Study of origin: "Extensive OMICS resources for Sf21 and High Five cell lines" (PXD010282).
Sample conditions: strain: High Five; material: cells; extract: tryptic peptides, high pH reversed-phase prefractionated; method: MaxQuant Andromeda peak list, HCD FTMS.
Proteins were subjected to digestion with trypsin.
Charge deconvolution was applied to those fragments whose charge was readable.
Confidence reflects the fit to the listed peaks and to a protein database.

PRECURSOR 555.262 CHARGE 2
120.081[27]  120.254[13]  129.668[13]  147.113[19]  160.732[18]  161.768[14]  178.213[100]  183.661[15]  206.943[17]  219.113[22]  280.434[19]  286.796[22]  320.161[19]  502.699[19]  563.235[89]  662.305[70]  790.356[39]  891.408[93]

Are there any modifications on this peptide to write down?
Yes. Modification list: carbamidomethylation on C8.

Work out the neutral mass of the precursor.
1108.509 Da, which is the difference m/z − 1.00728 multiplied by 2.

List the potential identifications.
FATQVNNC(+57.02)R - very strong

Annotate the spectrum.
  120.081 imm(F)
  219.113 b2
  320.161 b3
  563.235 y4
  662.305 y5
  790.356 y6
  891.408 y7